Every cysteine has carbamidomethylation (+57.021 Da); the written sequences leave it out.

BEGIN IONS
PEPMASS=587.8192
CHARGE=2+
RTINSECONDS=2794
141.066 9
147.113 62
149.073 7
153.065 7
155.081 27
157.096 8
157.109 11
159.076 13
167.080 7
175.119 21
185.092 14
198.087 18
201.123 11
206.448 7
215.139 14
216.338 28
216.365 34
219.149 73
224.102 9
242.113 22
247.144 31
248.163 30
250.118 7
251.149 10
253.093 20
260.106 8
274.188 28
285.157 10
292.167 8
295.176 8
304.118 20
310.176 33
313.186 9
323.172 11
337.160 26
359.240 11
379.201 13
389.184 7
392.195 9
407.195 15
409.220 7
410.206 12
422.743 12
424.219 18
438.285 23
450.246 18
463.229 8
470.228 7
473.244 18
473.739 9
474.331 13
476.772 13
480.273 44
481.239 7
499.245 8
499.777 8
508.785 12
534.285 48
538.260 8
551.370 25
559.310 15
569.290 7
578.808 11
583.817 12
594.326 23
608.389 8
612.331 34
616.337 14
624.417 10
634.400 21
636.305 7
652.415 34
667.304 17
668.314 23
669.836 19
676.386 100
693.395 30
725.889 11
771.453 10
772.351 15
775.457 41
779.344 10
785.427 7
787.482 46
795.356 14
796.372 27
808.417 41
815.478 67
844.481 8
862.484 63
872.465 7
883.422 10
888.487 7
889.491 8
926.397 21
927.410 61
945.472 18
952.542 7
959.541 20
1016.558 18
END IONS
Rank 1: ASGPSVSDLITK
Estimated confidence: confident
Share of listed intensity explained: 27%; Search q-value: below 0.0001; Source protein: H1.12 linker histone, cluster member (H1-12, A5PK20); Location: 35-46; Observed mass: 1173.624 Da; Residues whose order the peaks leave open: A1-S2, S7-D8
Peak labels: 676.386 y_6, 862.484 y_8, 147.113 y_1, 480.273 y_9^2, 775.457 y_7, 248.163 y_2, 242.113 int(SGP), 959.541 y_9, 1016.558 y_10, 198.087 b_3-H2O, 159.076 b_2, 474.331 y_4, 508.785 y_10^2, 422.743 y_8-H2O^2, 578.808 parent-H2O^2, 224.102 int(SGP-H2O), 141.066 b_2-H2O, 499.777 y_10-H2O^2, 844.481 y_8-H2O, 499.245 b_6, 481.239 b_6-H2O
Probably mixed in: FVMQEEFSR/2 at m/z 586.77, with 175.119 y_1, 247.144 b_2, 409.220 y_3, 538.260 y_4, 667.304 y_5, 926.397 y_7

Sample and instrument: The sample material stems from Bos taurus. The sample: material: anterior pituitary; time: 21 weeks of age. The proteins had been digested by trypsin. The measurements used Q Exactive HF as the mass spectrometer and HCD for fragmentation.